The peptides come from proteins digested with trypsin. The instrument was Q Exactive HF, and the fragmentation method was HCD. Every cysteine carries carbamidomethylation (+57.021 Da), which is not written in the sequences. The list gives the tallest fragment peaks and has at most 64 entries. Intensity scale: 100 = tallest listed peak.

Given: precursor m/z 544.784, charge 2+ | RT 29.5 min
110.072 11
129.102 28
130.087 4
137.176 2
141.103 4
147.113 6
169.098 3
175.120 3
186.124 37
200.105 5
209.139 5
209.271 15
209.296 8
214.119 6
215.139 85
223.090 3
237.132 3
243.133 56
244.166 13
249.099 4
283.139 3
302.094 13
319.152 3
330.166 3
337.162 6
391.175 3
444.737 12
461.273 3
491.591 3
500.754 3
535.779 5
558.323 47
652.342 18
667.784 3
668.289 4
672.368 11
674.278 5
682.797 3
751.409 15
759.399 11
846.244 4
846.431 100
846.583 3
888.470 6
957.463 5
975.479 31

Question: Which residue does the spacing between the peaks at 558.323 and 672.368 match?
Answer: The observed gap, 114.045, agrees with the residue mass of asparagine (N), 114.043.

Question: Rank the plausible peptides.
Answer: IESSNPGGSIK (99%)

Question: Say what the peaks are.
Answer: [(129.10, "y1-H2O"), (130.09, "y1-NH3"), (147.11, "y1"), (215.14, "a2"), (243.13, "b2"), (330.17, "b3"), (461.27, "y5"), (535.78, "precursor-H2O++"), (558.32, "y6"), (668.29, "b7-NH3"), (672.37, "y7"), (759.40, "y8"), (846.43, "y9"), (957.46, "y10-H2O"), (975.48, "y10")]